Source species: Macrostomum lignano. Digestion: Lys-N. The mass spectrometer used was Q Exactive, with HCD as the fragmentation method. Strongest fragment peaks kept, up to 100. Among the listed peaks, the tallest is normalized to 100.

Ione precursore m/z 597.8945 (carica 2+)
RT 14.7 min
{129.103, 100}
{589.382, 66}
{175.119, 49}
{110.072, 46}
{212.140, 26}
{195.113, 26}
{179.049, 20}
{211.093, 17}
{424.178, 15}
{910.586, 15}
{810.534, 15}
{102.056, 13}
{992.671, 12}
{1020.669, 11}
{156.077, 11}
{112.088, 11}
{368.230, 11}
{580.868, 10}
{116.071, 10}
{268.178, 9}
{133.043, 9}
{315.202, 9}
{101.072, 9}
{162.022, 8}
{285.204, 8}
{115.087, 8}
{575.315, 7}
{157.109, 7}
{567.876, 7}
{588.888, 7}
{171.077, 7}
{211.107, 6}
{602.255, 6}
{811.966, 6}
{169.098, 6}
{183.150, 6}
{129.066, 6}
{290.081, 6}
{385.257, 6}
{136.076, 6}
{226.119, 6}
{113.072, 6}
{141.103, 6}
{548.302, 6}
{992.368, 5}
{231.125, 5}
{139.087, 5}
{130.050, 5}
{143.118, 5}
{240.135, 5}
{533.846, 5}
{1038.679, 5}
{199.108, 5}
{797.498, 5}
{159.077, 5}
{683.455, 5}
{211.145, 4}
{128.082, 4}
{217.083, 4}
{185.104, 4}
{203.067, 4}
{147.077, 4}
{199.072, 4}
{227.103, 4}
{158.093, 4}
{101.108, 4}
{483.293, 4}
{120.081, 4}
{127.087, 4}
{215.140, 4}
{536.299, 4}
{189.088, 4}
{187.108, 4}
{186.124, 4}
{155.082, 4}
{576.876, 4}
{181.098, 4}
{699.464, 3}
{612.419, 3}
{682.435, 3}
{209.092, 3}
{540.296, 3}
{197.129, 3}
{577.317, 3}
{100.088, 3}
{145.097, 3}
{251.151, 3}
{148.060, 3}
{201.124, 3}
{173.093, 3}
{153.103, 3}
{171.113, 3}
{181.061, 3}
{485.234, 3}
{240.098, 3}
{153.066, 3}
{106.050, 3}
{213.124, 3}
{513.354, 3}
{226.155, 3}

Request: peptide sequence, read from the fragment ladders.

Precursor at m/z 597.8945 and 2+, hence neutral mass 1193.774 Da.

y ladder, read from the C-terminal end, beginning with water plus a proton (19.018):
y1 175.119: +156.101 = R
y3 385.257: +210.138 = a mass that would fit L/I + P
y4 513.354: +128.097 = K
y5 612.419: +99.065 = V
y6 683.455: +71.036 = A
y7 797.498: +114.043 = N
y8 910.586: +113.088 = L/I
Whole peptide (MH+) minus the last y ion: 284.20 = a mass that would fit K + R

b series, N-terminal end first, starting from the mass of a proton (1.007):
b2 285.204: +284.197 = a mass that would fit K + R
b? 682.435: +397.231 = a stretch of undetermined residues
b? 810.534: +128.099 = K
b? 1020.669: +210.135 = a mass that would fit L/I + P
From the final b ion to the full peptide (MH+, water subtracted): 156.10 = R

That gives {284.197}LNAVK{210.135}R; these steps do not settle the rest. I and L are not distinguished.

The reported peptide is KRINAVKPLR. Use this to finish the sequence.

284.197: KR, 284.196 by calculation
210.135: PL, 210.137 by calculation
Total: 1193.772 Da calculated, 1193.774 Da from the precursor.

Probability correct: 99%
Assignments: {"175.119": "y1", "385.257": "y3", "513.354": "y4", "612.419": "y5", "683.455": "y6", "797.498": "y7", "910.586": "y8", "533.846": "y9(2+)", "285.204": "b2", "682.435": "b6", "810.534": "b7", "1020.669": "b9", "157.109": "y1-18", "158.093": "y1-17", "368.230": "y3-17", "268.178": "b2-17", "101.108": "a1", "992.671": "a9", "588.888": "p-18(2+)", "589.382": "p-17(2+)", "112.088": "imm R-17"}